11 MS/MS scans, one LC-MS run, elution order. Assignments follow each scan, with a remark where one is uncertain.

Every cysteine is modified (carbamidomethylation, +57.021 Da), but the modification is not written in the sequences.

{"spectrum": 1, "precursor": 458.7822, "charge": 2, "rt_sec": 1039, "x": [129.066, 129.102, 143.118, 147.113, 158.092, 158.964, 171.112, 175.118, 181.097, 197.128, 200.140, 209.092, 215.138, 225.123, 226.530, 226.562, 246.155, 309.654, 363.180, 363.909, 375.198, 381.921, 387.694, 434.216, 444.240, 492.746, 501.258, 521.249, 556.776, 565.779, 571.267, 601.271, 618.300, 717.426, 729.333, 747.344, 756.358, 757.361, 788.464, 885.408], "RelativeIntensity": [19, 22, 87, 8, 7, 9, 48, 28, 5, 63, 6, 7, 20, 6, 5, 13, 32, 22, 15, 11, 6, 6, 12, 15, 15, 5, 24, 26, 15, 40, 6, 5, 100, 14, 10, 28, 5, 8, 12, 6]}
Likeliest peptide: KATGISALR - likely, 70% or something else - long shot, 30%
Labelled peaks:
  158.092 y1-NH3
  175.118 y1
  200.140 b2
  717.426 y7
  788.464 y8
Another precursor seems to contribute: AVEPSAGMR [z=2] - b2 171.112, y3 363.180, y4 434.216, y5 521.249, y6 618.300, y7 747.344

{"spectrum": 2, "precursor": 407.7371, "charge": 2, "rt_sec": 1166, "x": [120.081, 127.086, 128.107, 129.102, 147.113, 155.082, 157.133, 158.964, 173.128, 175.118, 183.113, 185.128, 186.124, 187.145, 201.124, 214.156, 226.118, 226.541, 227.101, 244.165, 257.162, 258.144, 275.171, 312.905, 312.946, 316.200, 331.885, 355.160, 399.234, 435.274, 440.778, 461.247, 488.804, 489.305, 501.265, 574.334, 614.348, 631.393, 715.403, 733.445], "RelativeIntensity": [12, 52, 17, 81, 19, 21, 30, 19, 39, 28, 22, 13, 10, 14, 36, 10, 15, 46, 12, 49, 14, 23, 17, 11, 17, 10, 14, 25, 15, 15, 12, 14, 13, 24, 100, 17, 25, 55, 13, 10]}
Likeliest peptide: VTIPEQK - very likely, 90%
Protein match: Argininosuccinate synthase (FOMPIDRAFT_1023530, S8E7H7)
Location: 236-242
Labelled peaks:
  129.102 y1-H2O
  147.113 y1
  173.128 a2
  183.113 b2-H2O
  201.124 b2
  257.162 y2-H2O
  258.144 y2-NH3
  275.171 y2
  355.160 PEQ internal
  501.265 y4
  614.348 y5
  715.403 y6

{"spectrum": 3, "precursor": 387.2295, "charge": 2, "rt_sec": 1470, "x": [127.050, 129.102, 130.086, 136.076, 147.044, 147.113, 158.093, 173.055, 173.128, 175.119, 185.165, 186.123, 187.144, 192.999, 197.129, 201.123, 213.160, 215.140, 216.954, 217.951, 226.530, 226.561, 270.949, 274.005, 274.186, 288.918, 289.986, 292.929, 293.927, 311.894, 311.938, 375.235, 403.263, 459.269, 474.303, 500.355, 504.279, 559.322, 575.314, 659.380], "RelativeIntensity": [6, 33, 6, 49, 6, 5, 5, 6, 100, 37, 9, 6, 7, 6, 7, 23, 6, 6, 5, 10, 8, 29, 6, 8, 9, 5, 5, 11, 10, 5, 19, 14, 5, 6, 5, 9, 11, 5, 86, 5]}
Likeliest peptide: GDTIIVR - toss-up, 50% or something else - toss-up, 50%
Labelled peaks:
  158.093 y1-NH3
  173.055 b2
  175.119 y1
  274.186 y2
  500.355 y4

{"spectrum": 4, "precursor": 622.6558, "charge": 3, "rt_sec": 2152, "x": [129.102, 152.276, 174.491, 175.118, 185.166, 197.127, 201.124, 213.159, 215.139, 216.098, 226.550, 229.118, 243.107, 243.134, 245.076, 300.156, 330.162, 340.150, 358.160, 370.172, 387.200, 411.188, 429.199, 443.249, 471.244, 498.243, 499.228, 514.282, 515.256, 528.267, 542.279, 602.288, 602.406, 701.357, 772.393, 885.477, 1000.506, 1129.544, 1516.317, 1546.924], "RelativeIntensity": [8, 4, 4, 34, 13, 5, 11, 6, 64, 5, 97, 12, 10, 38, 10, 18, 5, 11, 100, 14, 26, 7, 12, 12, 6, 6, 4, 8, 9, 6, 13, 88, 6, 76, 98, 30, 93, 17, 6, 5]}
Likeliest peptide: not identified
Several fragments fit a peptide of similar m/z: LEDLAVSQPDR [z=2] - y1 175.118, b2 243.134, b3 358.160, y3 387.200, b4 471.244, y4 515.256, b5 542.279, y5 602.288, y6 701.357, y7 772.393, y8 885.477, y9 1000.506, y10 1129.544

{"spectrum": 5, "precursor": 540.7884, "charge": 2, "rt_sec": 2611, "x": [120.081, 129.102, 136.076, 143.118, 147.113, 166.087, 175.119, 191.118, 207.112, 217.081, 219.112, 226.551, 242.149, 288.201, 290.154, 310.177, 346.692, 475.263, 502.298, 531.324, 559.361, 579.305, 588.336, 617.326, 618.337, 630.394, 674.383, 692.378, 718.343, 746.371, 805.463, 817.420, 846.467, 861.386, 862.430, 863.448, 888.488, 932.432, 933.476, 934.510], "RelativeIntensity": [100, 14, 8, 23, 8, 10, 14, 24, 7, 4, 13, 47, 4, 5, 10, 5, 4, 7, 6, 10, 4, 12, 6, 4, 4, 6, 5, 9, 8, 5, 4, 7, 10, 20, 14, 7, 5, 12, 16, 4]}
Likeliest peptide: FASTDASILR - very likely, 85% or something else - long shot, 15%
Labelled peaks:
  120.081 imm. F
  175.119 y1
  191.118 a2
  219.112 b2
  288.201 y2
  559.361 y5
  674.383 y6
Another precursor seems to contribute: FADEDDVLR [z=2] - y4 502.298, y5 617.326, y6 746.371, y8 932.432

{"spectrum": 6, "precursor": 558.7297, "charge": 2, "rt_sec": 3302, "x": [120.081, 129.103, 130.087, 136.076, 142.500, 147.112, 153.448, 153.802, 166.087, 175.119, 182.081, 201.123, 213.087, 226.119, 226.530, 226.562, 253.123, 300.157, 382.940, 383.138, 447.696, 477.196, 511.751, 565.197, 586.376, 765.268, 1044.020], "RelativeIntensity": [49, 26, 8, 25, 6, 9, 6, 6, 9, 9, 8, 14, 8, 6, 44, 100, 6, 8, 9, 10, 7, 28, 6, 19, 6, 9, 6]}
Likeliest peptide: unidentified

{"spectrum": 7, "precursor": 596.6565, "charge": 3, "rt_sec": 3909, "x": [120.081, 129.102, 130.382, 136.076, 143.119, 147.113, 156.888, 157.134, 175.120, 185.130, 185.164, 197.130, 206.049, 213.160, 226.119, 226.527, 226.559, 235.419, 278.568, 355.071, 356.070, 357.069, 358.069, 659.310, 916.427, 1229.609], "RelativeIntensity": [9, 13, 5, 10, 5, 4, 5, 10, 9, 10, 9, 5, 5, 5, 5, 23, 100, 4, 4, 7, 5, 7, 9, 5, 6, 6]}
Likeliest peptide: IAVFKAEIDDSPDVLR - likely, 70% or something else - long shot, 30%
Labelled peaks:
  120.081 imm. F
  157.134 a2
  175.120 y1
  185.130 b2
  916.427 y8
  1229.609 y11

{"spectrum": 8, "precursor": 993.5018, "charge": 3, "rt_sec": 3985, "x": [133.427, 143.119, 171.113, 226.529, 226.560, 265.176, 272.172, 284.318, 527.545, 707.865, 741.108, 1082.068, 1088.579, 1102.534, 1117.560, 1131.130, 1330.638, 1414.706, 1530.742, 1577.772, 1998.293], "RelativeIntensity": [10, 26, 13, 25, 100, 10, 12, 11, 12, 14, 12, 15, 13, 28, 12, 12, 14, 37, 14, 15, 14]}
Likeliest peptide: AVESSNSAAAITSVLYPNDHTTFGKELR - toss-up, 60% or something else - toss-up, 40%
Labelled peaks:
  143.119 a2
  171.113 b2
  707.865 y12 2+
  1088.579 y9
  1102.534 b12
  1414.706 y12
  1577.772 y13

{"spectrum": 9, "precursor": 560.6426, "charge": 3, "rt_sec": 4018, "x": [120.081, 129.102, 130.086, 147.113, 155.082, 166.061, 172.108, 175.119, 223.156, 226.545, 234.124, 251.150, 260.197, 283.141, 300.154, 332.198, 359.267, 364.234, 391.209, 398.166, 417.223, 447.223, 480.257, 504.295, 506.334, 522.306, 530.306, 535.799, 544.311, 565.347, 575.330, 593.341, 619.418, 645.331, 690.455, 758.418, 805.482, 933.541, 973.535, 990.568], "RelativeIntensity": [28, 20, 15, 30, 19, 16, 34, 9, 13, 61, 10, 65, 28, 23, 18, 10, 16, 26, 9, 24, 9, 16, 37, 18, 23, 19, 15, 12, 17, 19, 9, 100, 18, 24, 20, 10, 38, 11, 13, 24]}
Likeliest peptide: YKIFLEQIDIQNR - very likely, 90%
Protein match: Pentulose kinase (FOMPIDRAFT_1116683, S8EF49)
Location: 557-569
Labelled peaks:
  120.081 imm. F
  175.119 y1
  417.223 y3
  530.306 y4
  645.331 y5
  758.418 y6
Another precursor seems to contribute: IHISAAPGQDALFVIK [z=3] - y1 147.113, b2 251.150, y2 260.197, y3 359.267, b3 364.234, y4 506.334, b5 522.306, b6 593.341, y5 619.418, y6 690.455, y7 805.482, y8 933.541, y9 990.568

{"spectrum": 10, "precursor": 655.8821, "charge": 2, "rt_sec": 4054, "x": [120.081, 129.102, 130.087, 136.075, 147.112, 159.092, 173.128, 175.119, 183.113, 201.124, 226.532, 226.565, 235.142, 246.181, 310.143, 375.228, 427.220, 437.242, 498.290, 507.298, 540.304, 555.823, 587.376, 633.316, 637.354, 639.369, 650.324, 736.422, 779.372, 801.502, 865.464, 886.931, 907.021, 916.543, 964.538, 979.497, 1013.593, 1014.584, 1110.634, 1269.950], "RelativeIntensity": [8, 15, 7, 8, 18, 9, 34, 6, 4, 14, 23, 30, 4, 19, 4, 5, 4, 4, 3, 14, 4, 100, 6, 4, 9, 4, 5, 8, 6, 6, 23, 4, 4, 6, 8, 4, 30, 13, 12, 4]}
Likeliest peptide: not identified

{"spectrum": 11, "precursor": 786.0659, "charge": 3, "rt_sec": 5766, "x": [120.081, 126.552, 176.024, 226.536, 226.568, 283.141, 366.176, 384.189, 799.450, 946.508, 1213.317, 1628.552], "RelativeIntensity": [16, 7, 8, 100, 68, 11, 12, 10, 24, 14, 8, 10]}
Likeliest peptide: QAQEDGWVPGQTLFPIEEAIK - toss-up, 60% or something else - toss-up, 40%
Labelled peaks:
  120.081 imm. F
  799.450 y7
  946.508 y8

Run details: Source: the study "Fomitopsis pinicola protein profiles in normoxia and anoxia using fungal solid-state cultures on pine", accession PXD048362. This one is from Fomitopsis pinicola. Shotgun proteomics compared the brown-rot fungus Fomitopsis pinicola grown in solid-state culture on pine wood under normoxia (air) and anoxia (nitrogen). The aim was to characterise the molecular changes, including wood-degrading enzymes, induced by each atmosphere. The digesting enzyme was trypsin. Measurements were performed with Orbitrap Exploris 480 as the instrument.